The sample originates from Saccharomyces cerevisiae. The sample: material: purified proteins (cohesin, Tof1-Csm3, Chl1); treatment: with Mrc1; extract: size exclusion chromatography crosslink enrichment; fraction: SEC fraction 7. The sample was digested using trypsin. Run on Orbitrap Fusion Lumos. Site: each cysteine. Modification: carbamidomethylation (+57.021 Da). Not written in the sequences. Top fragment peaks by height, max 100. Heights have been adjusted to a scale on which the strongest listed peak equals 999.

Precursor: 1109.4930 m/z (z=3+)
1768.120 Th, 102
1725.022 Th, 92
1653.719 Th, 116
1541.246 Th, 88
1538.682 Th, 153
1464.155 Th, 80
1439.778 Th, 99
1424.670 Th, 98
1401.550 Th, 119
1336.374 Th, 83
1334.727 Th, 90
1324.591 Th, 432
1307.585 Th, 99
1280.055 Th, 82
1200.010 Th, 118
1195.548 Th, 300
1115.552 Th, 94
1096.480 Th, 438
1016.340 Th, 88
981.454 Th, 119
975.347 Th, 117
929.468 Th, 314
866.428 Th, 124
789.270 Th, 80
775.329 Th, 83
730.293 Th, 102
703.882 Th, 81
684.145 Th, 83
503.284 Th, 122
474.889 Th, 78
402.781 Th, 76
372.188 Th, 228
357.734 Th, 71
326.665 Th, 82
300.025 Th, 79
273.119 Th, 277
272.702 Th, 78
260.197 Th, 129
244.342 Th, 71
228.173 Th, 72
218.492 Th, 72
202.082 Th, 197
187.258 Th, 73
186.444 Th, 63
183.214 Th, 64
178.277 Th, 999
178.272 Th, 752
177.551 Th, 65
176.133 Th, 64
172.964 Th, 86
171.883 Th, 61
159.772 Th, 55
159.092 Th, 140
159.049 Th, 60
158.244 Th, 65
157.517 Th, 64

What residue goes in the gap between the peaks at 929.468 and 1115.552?
Measured gap 186.084 versus residue mass 186.079: a match to tryptophan (W).

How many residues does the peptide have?
It has 28 residues.

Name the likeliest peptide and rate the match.
SNAVTQTNIWEENWDDVEVDDDFTNELK, probability 0.99

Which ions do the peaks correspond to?
260.197 is y2, 503.284 is y4, 866.428 is y7, 981.454 is y8, 1096.480 is y9, 1195.548 is y10, 1324.591 is y11, 1538.682 is y13, 1653.719 is y14, 202.082 is b2, 273.119 is b3, 372.188 is b4, 929.468 is b9, 1115.552 is b10, 159.092 is imm(W)